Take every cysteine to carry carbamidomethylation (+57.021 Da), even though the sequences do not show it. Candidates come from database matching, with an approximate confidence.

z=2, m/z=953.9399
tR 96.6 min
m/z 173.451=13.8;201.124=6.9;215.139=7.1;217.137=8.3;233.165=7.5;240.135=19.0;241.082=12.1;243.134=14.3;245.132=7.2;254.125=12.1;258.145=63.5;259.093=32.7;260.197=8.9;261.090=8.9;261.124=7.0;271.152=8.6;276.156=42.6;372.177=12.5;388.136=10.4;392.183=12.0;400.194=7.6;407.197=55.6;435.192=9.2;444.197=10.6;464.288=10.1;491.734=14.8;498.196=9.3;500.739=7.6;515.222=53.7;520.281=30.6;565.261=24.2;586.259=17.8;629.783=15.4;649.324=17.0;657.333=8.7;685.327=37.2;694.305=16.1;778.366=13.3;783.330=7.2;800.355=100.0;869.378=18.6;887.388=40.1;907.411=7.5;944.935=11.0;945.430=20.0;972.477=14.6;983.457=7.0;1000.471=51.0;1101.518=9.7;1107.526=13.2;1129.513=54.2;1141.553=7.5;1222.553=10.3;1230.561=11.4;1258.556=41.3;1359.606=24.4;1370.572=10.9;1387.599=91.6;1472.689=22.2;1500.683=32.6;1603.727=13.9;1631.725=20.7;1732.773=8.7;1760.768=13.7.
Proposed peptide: NREDAVDSLEEELMEK (confidence 99%)
Modified residues: none
Calculated monoisotopic mass: 1905.8626 Da
Precursor error: +1.4 ppm
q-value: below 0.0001
Protein's organism: Fusobacterium nucleatum
Neutral mass: 1905.865 Da
Fragment assignments:
| m/z | ion |
|---|---|
| 276.16 | y2 |
| 407.20 | y3 |
| 520.28 | y4 |
| 649.32 | y5 |
| 778.37 | y6 |
| 907.41 | y7 |
| 1107.53 | y9 |
| 1222.55 | y10 |
| 271.15 | b2 |
| 400.19 | b3 |
| 515.22 | b4 |
| 586.26 | b5 |
| 685.33 | b6 |
| 800.36 | b7 |
| 887.39 | b8 |
| 444.20 | b8++ |
| 1000.47 | b9 |
| 500.74 | b9++ |
| 1129.51 | b10 |
| 565.26 | b10++ |
| 1258.56 | b11 |
| 629.78 | b11++ |
| 1387.60 | b12 |
| 694.31 | b12++ |
| 1500.68 | b13 |
| 1631.73 | b14 |
| 1760.77 | b15 |
| 258.15 | y2-H2O |
| 254.13 | b2-NH3 |
| 498.20 | b4-NH3 |
| 783.33 | b7-NH3 |
| 869.38 | b8-H2O |
| 435.19 | b8-H2O++ |
| 491.73 | b9-H2O++ |
| 1370.57 | b12-NH3 |
| 657.33 | a6 |
| 972.48 | a9 |
| 1101.52 | a10 |
| 1230.56 | a11 |
| 1359.61 | a12 |
| 1472.69 | a13 |
| 1603.73 | a14 |
| 1732.77 | a15 |
| 944.94 | p-H2O++ |
| 945.43 | p-NH3++ |
| 201.12 | int SL |
| 215.14 | int LE-CO |
| 217.14 | int LM-CO |
| 241.08 | int EE-H2O |
| 243.13 | int LE |
| 245.13 | int LM |
| 259.09 | int EE |
| 261.09 | int ME |
| 372.18 | int LEE |
| 388.14 | int EEE |

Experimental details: The sample was obtained from Fusobacterium nucleatum subsp. nucleatum ATCC 23726. Recorded for this sample: strain: ATCC 23726; material: cells; genome: NZ_CP028109.1. Proteins were subjected to digestion with trypsin. Spectra were acquired by HCD fragmentation; the instrument was Orbitrap Fusion.